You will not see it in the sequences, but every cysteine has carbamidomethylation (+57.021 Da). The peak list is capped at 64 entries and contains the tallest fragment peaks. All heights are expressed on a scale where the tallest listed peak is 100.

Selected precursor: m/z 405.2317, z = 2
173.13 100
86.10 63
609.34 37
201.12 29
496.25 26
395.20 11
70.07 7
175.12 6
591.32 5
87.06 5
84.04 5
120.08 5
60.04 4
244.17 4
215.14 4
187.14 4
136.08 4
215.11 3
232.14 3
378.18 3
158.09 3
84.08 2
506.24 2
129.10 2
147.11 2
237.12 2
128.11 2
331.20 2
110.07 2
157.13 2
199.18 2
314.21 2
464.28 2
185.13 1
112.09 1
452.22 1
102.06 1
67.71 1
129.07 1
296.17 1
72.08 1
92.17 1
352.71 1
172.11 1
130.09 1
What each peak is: [(60.04, "a1"), (86.10, "immonium L/I"), (112.09, "immonium R-NH3"), (136.08, "immonium Y"), (158.09, "y1-NH3"), (173.13, "a2"), (175.12, "y1"), (187.14, "internal LT-CO"), (201.12, "b2"), (215.11, "y2-NH3"), (215.14, "internal LT"), (232.14, "y2"), (296.17, "y5-H2O^2+"), (314.21, "b3"), (352.71, "y6-H2O^2+"), (378.18, "y3-NH3"), (395.20, "y3"), (496.25, "y4"), (591.32, "y5-H2O"), (609.34, "y5")]
First choice: SLLTYGR (prob. 99%)
Modified residues: none; Calculated mass: 808.4443 Da; Precursor error: +5.6 ppm; Matched intensity: 84%; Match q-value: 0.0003; Protein: Cytochrome b-c1 complex subunit 1, mitochondrial (Uqcrc1, Q9CZ13); Taxon: Mus musculus; Order not fixed by the main ion series: S1-L2

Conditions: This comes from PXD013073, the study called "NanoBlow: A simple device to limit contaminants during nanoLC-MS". The sample under study is from Mus musculus. Sample details: material: brain tryptic digest; dose: 500 ng peptide injected. The enzyme used for digestion was trypsin. Spectra from Q Exactive, fragmentation method HCD.